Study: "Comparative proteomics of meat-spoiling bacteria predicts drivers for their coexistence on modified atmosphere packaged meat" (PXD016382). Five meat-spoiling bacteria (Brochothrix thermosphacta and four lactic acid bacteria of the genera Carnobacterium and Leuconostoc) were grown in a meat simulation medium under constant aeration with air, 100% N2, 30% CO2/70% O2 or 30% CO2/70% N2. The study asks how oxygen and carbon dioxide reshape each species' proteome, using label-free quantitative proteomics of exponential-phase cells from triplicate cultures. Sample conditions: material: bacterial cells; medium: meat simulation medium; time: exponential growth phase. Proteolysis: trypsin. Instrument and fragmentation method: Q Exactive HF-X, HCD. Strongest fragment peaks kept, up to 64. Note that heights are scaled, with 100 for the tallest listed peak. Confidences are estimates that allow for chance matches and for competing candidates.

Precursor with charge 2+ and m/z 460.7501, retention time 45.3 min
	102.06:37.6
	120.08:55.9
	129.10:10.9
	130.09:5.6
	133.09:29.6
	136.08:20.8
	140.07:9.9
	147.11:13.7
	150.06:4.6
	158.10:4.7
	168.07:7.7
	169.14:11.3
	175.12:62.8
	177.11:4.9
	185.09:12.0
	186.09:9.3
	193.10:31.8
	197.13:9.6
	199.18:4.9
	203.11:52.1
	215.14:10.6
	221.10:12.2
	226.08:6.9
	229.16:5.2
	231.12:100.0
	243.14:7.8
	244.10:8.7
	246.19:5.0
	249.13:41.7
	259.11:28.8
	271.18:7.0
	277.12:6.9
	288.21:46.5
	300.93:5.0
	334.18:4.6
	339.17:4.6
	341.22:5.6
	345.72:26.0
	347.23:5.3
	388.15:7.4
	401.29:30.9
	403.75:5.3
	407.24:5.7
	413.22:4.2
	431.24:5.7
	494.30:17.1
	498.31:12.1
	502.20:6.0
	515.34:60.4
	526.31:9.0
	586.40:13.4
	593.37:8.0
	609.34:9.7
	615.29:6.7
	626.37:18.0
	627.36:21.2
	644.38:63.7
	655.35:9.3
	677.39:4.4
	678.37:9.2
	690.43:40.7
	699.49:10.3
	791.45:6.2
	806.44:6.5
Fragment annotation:
  175.12 y(1)+
  288.21 y(2)+
  401.29 y(3)+
  515.34 y(4)+
  644.38 y(5)+
  791.45 y(6)+
  277.12 b(2)+
  158.10 y(1)-NH3+
  271.18 y(2)-NH3+
  498.31 y(4)-NH3+
  626.37 y(5)-H2O+
  627.36 y(5)-NH3+
  259.11 b(2)-H2O+
  388.15 b(3)-H2O+
  502.20 b(4)-H2O+
  615.29 b(5)-H2O+
  102.06 a(1)+
  249.13 a(2)+
  226.08 int(EN-H2O)
  244.10 int(EN)
  341.22 int(NLI)
  120.08 immonium F
ID: EFENLIR
Match confidence: 99%
Chemical formula: C41H65N11O13
Precursor error: +10.1 ppm
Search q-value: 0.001